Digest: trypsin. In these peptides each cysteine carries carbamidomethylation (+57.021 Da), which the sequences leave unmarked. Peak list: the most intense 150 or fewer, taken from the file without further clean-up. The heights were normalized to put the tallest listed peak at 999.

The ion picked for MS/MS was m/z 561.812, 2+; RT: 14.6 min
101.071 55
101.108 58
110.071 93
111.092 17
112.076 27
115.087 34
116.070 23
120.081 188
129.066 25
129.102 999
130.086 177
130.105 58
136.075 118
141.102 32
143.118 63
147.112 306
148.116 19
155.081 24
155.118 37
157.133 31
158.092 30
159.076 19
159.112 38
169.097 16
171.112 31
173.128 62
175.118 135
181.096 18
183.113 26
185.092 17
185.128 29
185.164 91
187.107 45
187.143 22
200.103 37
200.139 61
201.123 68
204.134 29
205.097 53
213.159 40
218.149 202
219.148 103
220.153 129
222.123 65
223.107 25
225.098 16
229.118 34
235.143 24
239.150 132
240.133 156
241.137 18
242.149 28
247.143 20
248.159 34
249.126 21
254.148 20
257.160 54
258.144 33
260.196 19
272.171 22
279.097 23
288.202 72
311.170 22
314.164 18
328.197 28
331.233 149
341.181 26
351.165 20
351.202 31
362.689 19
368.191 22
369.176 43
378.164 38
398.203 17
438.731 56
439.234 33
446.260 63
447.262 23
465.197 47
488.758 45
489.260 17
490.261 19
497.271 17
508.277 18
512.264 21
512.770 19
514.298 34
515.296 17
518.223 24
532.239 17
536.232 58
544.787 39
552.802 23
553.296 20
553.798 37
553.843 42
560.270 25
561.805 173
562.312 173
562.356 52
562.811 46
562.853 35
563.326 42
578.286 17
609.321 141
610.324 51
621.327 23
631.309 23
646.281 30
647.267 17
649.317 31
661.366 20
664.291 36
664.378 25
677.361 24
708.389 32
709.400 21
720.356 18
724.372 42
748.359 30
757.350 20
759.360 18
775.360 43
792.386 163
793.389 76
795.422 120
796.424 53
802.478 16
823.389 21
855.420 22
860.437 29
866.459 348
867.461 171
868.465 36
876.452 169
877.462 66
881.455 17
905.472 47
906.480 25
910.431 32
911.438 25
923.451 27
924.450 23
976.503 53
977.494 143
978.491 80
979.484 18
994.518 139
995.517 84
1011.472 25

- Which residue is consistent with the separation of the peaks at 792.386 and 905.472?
  Taking the difference yields 113.086, in agreement with leucine or isoleucine (L/I), residue mass 113.084.

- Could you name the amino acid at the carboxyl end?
  Lysine [K].

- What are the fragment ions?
  147.112 y1
218.149 y2
331.233 y3
446.260 y4
609.321 y5
708.389 y6
795.422 y7
866.459 y8
994.518 y9
257.160 b2
328.197 b3
514.298 b5
677.361 b6
792.386 b7
905.472 b8
976.503 b9
488.758 b9^2+
129.102 y1-H2O
130.086 y1-NH3
200.139 y2-H2O
201.123 y2-NH3
977.494 y9-NH3
239.150 b2-H2O
240.133 b2-NH3
311.170 b3-NH3
398.203 b4-NH3
497.271 b5-NH3
775.360 b7-NH3
101.108 a1
552.802 parent-H2O^2+
553.296 parent-NH3^2+
157.133 internal IA-CO
159.076 internal AS
159.112 internal SV-CO
169.097 internal SV-H2O
185.128 internal IA
187.107 internal SV
200.103 internal QA
229.118 internal DI
258.144 internal ASV
279.097 internal YD
378.164 internal VYD
465.197 internal SVYD
101.071 immonium Q
136.075 immonium Y
130.105 y1-H2O isotope
148.116 y1 isotope
241.137 b2-NH3 isotope
447.262 y4 isotope
489.260 b9^2+ isotope
610.324 y5 isotope
793.389 b7 isotope
796.424 y7 isotope
867.461 y8 isotope
868.465 y8 2nd isotope
906.480 b8 isotope
978.491 y9-NH3 isotope
995.517 y9 isotope

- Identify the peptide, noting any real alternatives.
  1. KQASVYDIAK, probability 99%

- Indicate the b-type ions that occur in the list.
  b2, b3, b5, b6, b7, b8 and b9.